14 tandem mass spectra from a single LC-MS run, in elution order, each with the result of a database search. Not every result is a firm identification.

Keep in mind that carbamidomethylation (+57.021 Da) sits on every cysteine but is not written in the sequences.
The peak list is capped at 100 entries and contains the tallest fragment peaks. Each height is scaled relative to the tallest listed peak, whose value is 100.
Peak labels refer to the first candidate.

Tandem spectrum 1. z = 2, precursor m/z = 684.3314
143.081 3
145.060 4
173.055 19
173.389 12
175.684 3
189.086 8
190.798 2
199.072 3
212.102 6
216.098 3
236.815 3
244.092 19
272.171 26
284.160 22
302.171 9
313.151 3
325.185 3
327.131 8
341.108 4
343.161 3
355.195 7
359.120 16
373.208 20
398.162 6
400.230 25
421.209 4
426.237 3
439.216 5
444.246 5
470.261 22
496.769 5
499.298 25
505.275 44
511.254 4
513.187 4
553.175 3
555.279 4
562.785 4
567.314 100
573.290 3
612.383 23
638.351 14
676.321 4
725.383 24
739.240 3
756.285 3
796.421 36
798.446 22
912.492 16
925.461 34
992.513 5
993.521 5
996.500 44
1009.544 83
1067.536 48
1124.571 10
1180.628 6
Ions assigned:
272.171	y2 +PR
400.230	y3 +Q
499.298	y4 +V
612.383	y5 +L
798.446	y7 +DA
912.492	y8 +N
1009.544	y9 +P
505.275	y9^2
1124.571	y10 +D
562.785	y10^2
173.055	b2 +DG
244.092	b3 +A
359.120	b4 +D
756.285	b8
992.513	y9-NH3
341.108	b4-H2O
145.060	a2
216.098	a3
212.102	int PN
325.185	int VQP
327.131	int DPN
511.254	int PNDAL
993.521	y9-NH3 isotope
Putative IDs:
- DGADPNDALVQPR: confident, 99%
PTMs: none; Calculated mass: 1366.6477 Da; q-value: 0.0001
Another precursor seems to contribute: TSIAAEASAPPPEK (2+), giving b2 189.086, b3 302.171, b4 373.208, b5 444.246, y4 470.261, y5 567.314, b6 573.290, y6 638.351, y7 725.383, y8 796.421, y9 925.461, b11 996.500, y11 1067.536, y12 1180.628

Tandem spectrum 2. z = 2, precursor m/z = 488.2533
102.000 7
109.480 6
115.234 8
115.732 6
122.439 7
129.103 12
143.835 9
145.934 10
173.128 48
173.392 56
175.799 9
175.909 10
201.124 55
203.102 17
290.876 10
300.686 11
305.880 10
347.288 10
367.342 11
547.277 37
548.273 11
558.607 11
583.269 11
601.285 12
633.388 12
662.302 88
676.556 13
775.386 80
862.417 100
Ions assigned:
547.277	y5
662.302	y6 +D
775.386	y7 +I
862.417	y8 +S
201.124	b2 +LS
173.128	a2
Putative IDs:
- LSIDDKEGV: confident, 99%
PTMs: none; Calculated mass: 974.4920 Da; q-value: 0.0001

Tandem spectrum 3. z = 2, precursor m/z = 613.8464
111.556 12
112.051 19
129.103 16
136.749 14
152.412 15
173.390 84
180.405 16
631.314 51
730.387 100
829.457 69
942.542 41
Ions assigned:
631.314	y6
730.387	y7 +V
829.457	y8 +V
942.542	y9 +L
129.103	a2
Putative IDs:
- GVGALVVSSANPR: fairly confident, 90%
PTMs: none; Calculated mass: 1225.6779 Da; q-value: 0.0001

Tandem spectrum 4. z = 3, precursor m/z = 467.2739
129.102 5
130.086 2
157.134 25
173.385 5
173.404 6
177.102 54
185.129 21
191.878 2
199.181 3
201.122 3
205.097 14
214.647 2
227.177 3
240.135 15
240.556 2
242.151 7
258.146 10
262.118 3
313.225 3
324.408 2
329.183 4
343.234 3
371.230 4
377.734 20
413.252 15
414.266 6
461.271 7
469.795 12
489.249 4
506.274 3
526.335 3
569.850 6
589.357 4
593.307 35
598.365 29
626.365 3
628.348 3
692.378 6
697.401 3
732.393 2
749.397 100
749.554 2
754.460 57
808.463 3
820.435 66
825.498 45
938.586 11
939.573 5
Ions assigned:
754.460	y7
377.734	y7^2
825.498	y8 +A
413.252	y8^2
938.586	y9 +I
469.795	y9^2
526.335	y10^2 +L
569.850	y11^2 +S
598.365	y12^2 +G
205.097	b2 +GF
262.118	b3 +G
129.102	y1-H2O
130.086	y1-NH3
201.122	y2-NH3
808.463	y8-NH3
589.357	y12-H2O^2
628.348	b7-H2O
177.102	a2
461.271	prec-H2O^3
157.134	int IA-CO
185.129	int IA
199.181	int LI-CO
227.177	int LI
240.135	int GSL-H2O
258.146	int GSL
371.230	int GSLI
Putative IDs:
- GFGSLIAPVRPSAK: fairly confident, 90%
PTMs: none; Calculated mass: 1398.7983 Da; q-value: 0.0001

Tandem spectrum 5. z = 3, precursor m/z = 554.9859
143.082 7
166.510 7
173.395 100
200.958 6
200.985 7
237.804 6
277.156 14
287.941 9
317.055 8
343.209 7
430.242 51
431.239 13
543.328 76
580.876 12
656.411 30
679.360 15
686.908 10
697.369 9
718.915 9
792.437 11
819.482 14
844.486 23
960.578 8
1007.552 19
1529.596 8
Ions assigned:
343.209	y3 +PAR
430.242	y4 +S
543.328	y5 +L
656.411	y6 +L
819.482	y7 +Y
844.486	b8
1007.552	b9 +Y
277.156	int YL
Putative IDs:
- VKEISTSVYLLSPAR: fairly confident, 90%
PTMs: none; Calculated mass: 1661.9352 Da; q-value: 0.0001

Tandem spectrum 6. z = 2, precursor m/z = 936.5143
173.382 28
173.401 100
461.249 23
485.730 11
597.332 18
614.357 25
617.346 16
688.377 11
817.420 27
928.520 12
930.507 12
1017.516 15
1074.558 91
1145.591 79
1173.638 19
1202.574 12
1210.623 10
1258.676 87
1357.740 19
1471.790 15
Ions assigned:
461.249	y4
617.346	y6 +GV
688.377	y7 +A
817.420	y8 +E
930.507	y9 +I
1017.516	y10 +S
1074.558	y11 +G
1145.591	y12 +A
1258.676	y13 +L
1357.740	y14 +V
1471.790	y15 +N
614.357	b6
597.332	b6-NH3
Putative IDs:
- VLSTNVLAGSIEAGVATNR: confident, 99%
PTMs: none; Calculated mass: 1871.0112 Da; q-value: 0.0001

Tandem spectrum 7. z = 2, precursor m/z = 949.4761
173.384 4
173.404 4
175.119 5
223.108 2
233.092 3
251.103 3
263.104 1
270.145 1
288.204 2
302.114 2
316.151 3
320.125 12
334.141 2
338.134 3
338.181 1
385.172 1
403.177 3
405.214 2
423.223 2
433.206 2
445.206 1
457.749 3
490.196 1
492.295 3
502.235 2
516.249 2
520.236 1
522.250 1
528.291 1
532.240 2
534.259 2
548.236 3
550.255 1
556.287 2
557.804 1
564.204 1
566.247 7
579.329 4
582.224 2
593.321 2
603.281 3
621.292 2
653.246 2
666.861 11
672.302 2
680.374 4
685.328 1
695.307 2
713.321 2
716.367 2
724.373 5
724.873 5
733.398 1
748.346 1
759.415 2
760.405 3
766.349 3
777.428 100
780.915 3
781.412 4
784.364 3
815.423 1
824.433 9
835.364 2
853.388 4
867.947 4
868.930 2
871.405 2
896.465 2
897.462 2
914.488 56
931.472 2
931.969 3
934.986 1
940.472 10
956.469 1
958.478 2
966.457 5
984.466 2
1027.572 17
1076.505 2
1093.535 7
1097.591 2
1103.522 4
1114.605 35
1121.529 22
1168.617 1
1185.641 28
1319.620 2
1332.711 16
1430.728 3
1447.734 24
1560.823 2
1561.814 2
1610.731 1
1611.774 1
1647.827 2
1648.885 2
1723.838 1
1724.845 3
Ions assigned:
175.119	y1 +R
288.204	y2 +L
492.295	y4 +GF
579.329	y5 +S
680.374	y6 +T
777.428	y7 +P
914.488	y8 +H
457.749	y8^2
1027.572	y9 +L
1114.605	y10 +S
557.804	y10^2
1185.641	y11 +A
593.321	y11^2
1332.711	y12 +F
666.861	y12^2
1447.734	y13 +D
724.373	y13^2
1560.823	y14 +I
780.915	y14^2
824.433	y15^2 +S
867.947	y16^2 +S
251.103	b2 +YS
338.134	b3 +S
566.247	b5 +ID
713.321	b6 +F
984.466	b9 +ASL
1121.529	b10 +H
1319.620	b12 +PT
1723.838	b16
759.415	y7-H2O
760.405	y7-NH3
897.462	y8-NH3
1168.617	y11-NH3
815.423	y15-H2O^2
233.092	b2-H2O
320.125	b3-H2O
433.206	b4-H2O
548.236	b5-H2O
695.307	b6-H2O
766.349	b7-H2O
966.457	b9-H2O
1103.522	b10-H2O
223.108	a2
1093.535	a10
940.472	prec-H2O^2
263.104	int DF
316.151	int SID
334.141	int DFA
338.181	int SLH
405.214	int SGFL
724.873	y13^2 isotope
781.412	y14^2 isotope
1561.814	y14 isotope
Putative IDs:
- YSSIDFASLHPTSGFLR: confident, 99%
PTMs: none; Calculated mass: 1896.9370 Da; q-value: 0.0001

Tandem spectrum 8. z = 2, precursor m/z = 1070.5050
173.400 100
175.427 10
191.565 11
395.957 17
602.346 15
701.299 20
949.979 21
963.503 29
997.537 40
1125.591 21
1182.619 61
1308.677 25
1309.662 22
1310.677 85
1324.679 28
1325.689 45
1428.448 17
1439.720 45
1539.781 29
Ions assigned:
997.537	y9
1125.591	y11 +GA
1182.619	y12 +G
1310.677	y14 +GA
1439.720	y15 +E
701.299	b6
Putative IDs:
- YGYAM(ox)VEGAGGAPSVFSYGLK: fairly confident, 90%
PTMs: oxidation on M5; Calculated mass: 2138.9983 Da; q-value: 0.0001

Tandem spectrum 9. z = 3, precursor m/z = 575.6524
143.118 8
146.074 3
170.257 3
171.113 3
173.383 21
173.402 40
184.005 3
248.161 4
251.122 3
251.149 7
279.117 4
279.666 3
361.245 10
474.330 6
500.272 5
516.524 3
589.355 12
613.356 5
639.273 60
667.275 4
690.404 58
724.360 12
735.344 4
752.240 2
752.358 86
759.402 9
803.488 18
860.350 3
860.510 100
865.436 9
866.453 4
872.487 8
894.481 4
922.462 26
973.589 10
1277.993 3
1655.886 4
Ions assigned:
248.161	y2 +TK
361.245	y3 +L
474.330	y4 +I
589.355	y5 +D
690.404	y6 +T
803.488	y7 +I
860.510	y8 +G
973.589	y9 +L
251.149	b2 +IH
639.273	b6
752.358	b7 +I
865.436	b8 +L
922.462	b9 +G
724.360	a7
143.118	int LG-CO
171.113	int LG
Putative IDs:
- IHDASDILGITDILTK: confident, 99%
PTMs: none; Calculated mass: 1723.9356 Da; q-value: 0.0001

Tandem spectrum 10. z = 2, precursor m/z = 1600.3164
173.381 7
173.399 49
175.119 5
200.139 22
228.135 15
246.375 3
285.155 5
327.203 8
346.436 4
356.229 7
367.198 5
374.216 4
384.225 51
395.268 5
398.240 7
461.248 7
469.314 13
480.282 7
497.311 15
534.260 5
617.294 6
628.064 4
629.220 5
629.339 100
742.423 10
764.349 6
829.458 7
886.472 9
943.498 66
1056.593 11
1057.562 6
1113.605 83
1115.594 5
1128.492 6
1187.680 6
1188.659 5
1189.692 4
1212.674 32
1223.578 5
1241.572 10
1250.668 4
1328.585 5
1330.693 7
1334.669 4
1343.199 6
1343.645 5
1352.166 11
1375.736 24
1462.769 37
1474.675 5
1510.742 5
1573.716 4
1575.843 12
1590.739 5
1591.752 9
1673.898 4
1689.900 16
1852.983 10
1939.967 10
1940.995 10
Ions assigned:
175.119	y1 +R
374.216	y3 +AQ
461.248	y4 +S
629.339	y6 +PA
742.423	y7 +I
829.458	y8 +S
886.472	y9 +G
943.498	y10 +G
1056.593	y11 +I
1113.605	y12 +G
1212.674	y13 +V
1375.736	y14 +Y
1462.769	y15 +S
1575.843	y16 +L
1689.900	y17 +N
1352.166	y26^2
228.135	b2 +NI
327.203	b3 +V
384.225	b4 +G
497.311	b5 +I
1510.742	b14
367.198	b4-NH3
480.282	b5-NH3
200.139	a2
356.229	a4
469.314	a5
285.155	int GIGG
534.260	int PTTAY
Putative IDs:
- NIVGIPTTAYTESYNLSYVGIGGSIPASAQR: confident, 99%
PTMs: none; Calculated mass: 3198.6197 Da; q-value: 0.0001

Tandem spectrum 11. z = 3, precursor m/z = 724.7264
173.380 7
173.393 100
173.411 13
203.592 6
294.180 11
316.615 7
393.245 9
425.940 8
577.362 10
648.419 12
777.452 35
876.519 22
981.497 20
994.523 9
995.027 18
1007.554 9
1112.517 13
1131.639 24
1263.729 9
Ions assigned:
294.180	y2 +FK
393.245	y3 +V
577.362	y5 +IA
648.419	y6 +A
777.452	y7 +E
876.519	y8 +V
1007.554	y9 +M
994.523	y18^2
995.027	y18^2 isotope
Putative IDs:
- IAPPLSVTQEEMVEAIAVFK: fairly confident, 90%
PTMs: none; Calculated mass: 2171.1548 Da; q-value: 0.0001

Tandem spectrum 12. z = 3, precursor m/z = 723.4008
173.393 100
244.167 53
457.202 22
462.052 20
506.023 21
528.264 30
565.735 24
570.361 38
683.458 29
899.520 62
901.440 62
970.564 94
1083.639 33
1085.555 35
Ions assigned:
244.167	y2 +PK
570.361	y6
683.458	y7 +I
899.520	y9 +DT
970.564	y10 +A
1083.639	y11 +I
528.264	b5
901.440	b8 +PFE
1085.555	b10 +IA
Putative IDs:
- VADLEPFEIAIADTIGVAVPK: fairly confident, 90%
PTMs: none; Calculated mass: 2167.1776 Da; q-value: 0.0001

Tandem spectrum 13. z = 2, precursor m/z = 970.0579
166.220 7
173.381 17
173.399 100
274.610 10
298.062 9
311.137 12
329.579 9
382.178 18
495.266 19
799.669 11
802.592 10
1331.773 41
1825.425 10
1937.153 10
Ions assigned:
1331.773	y12
311.137	b2 +YF
382.178	b3 +A
495.266	b4 +I
Putative IDs:
- YFAIIPALFLAAYPQLK: fairly confident, 90%
PTMs: none; Calculated mass: 1938.1019 Da; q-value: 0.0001

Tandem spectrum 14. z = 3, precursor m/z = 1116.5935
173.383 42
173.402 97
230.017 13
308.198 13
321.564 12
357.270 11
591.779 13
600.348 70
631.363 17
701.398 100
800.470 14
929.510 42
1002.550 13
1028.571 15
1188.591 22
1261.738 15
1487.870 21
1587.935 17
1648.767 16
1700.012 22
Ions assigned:
600.348	y5
701.398	y6 +T
800.470	y7 +V
929.510	y8 +E
1028.571	y9 +V
1188.591	y10 +C
1648.767	y14
1700.012	b16
308.198	int PPI
Putative IDs:
- LVPPIPLTLESALELITDDECVEVTPTQVR: tentative, 60%

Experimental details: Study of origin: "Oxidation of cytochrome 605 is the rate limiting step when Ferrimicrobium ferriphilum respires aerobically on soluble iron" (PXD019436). Taxon: Ferrimicrobium acidiphilum DSM 19497. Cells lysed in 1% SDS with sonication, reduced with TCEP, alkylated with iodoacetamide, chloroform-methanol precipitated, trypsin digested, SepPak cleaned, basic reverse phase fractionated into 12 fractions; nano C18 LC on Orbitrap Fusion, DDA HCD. Recorded for this sample: run type: fraction series; strain: DSM 19497; material: cells; fraction: basic reverse phase fraction 02. The proteins underwent trypsin digestion. The fragmentation method was HCD, and the measurements were made on Orbitrap Fusion.